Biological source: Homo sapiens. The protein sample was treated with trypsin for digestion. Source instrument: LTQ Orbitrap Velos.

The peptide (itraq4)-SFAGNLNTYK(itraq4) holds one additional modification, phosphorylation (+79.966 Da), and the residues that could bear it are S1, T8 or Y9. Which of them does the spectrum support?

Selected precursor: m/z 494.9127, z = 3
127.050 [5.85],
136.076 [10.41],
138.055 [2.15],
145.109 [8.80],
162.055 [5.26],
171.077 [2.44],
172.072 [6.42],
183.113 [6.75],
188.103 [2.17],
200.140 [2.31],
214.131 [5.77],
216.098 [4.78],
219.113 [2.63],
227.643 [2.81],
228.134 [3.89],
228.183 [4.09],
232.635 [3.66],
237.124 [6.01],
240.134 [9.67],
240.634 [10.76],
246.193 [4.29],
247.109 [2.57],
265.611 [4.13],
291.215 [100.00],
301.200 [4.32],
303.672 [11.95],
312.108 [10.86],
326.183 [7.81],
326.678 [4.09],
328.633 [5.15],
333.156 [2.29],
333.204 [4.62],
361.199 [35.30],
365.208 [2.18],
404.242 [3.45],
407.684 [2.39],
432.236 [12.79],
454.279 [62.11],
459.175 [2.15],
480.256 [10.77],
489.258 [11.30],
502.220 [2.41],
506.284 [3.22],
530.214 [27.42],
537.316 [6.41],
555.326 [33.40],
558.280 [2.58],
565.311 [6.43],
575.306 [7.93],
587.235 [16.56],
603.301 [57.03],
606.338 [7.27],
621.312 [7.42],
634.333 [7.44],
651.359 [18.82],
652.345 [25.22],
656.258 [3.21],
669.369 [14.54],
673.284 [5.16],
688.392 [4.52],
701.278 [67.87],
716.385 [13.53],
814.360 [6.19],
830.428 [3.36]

Agreement with b3 at 530.214, y3 at 555.326 and b5 at 701.278 is found for S1 but not for T8. Ion evidence (y2 at 454.279, y3 at 555.326 and b5 at 701.278) fits S1, not Y9. The modification resides on S1; written in full, (itraq4)-S(ph)FAGNLNTYK(itraq4).

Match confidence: 0.99
Explained peaks:
* 136.076 = Imm-Y
* 145.109 = tag ion
* 172.072 = GN internal
* 188.103 = NT-CO internal
* 200.140 = NL-CO internal
* 216.098 = NT internal
* 219.113 = FA internal
* 227.643 = y2++
* 228.134 = NL internal
* 291.215 = y1
* 312.108 = b1
* 326.183 = y4-H2O++
* 326.678 = y4-NH3++
* 361.199 = b2-H3PO4
* 432.236 = b3-H3PO4
* 454.279 = y2
* 459.175 = b2
* 489.258 = b4-H3PO4
* 502.220 = a3
* 530.214 = b3
* 537.316 = y3-H2O
* 555.326 = y3
* 587.235 = b4
* 603.301 = b5-H3PO4
* 651.359 = y4-H2O
* 652.345 = y4-NH3
* 669.369 = y4
* 673.284 = a5
* 701.278 = b5
* 716.385 = b6-H3PO4
* 814.360 = b6
* 830.428 = b7-H3PO4